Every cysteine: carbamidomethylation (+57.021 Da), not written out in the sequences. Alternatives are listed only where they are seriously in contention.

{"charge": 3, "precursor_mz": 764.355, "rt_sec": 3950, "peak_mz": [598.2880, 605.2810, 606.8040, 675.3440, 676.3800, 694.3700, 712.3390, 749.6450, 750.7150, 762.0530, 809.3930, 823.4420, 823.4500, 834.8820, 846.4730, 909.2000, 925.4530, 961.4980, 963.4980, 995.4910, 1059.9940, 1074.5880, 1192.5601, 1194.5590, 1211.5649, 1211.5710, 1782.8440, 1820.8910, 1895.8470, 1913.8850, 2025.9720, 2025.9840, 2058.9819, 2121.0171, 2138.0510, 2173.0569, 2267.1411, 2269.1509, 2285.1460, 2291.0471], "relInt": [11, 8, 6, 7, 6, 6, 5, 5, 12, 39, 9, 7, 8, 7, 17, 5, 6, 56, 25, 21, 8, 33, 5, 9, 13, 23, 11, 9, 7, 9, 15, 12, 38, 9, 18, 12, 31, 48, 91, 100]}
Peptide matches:
- SPEEFKEYAQCLDWYGLR, probability 60%
Precursor neutral mass: 2290.043 Da
Fragment ions:
b_10++ 605.2810
y_5 694.3700
y_6 809.3930
y_9-H2O 1192.5601
prec 2291.0471

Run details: The biological material was derived from Chlamydomonas reinhardtii. Digestion protease: trypsin. The data come from Q Exactive.